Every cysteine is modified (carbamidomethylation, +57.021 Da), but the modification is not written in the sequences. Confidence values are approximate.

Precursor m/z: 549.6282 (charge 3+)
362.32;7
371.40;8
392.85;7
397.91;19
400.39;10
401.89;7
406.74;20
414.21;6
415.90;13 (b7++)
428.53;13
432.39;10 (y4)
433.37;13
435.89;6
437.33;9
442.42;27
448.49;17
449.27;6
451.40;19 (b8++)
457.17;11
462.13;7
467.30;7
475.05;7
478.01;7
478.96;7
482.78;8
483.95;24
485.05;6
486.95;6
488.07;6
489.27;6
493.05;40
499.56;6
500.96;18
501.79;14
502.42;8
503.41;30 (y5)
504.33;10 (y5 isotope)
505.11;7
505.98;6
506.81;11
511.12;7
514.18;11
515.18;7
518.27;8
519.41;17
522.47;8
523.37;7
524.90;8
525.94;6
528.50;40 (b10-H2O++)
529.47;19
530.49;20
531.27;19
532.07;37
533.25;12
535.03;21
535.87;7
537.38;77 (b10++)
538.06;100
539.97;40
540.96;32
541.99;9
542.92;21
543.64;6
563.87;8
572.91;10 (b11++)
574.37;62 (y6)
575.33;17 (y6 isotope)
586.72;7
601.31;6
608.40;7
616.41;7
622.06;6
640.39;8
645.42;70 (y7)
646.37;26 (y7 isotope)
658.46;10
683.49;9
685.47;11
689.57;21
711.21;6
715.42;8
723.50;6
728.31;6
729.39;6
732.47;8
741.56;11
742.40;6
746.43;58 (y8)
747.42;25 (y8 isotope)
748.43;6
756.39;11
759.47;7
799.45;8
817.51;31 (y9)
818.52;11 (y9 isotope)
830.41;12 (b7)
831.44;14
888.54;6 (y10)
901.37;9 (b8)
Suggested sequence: ERKDETAATAAAATLK
Estimated confidence: very strong
Mods: none; Elemental formula: C68H119N21O26; Calculated monoisotopic mass: 1645.8635 Da; Backbone bonds with an ion: 7 of 15; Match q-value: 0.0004; Taxon: Chlamydomonas reinhardtii; Residues the ladder does not order: E1-T6, A13-K16

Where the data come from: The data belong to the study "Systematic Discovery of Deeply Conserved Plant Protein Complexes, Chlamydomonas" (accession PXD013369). The sample was taken from Chlamydomonas reinhardtii. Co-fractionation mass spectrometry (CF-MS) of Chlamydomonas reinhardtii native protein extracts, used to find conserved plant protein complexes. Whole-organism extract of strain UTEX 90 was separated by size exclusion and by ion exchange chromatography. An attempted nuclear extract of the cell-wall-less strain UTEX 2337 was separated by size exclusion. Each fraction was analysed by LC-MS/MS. Recorded for this sample: run type: fraction series; material: whole cells; fraction: 50. Proteolytic enzyme: trypsin. The fragmentation method was CID. Fragment tolerance: 0.5 m/z.